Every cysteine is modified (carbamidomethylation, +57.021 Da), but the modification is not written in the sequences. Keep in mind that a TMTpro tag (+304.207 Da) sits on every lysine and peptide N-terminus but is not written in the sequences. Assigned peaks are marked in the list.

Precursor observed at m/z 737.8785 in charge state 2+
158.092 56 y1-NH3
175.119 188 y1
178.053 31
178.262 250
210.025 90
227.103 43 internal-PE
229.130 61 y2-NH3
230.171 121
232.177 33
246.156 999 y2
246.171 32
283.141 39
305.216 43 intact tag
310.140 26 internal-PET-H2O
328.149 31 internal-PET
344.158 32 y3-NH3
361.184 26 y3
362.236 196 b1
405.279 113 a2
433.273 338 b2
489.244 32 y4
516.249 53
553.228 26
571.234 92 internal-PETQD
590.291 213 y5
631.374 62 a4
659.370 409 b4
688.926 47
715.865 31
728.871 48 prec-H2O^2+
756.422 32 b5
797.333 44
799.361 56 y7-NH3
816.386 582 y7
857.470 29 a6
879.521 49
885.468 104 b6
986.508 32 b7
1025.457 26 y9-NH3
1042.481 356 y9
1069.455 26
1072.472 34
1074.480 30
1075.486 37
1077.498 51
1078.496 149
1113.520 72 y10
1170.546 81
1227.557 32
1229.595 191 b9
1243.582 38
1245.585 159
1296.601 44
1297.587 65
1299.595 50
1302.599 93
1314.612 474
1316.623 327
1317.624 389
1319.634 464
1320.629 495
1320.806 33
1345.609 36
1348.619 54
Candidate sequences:
* GAPEPETQDAR - firm
Elemental formula: C55[13C]7H100N16[15N]2O23
Error: +2.7 ppm
Source protein: NAD-dependent protein deacylase sirtuin-5, mitochondrial (Sirt5, Q8K2C6)
Protein's organism: Mus musculus

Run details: The sample was sourced from Mus musculus. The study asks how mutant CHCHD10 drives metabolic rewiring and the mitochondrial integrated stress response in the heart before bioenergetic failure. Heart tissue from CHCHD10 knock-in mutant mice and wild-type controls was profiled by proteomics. Sample details: material: heart. Peptides were generated by digestion with trypsin. Fragmentation: HCD; instrument: Orbitrap Fusion Lumos.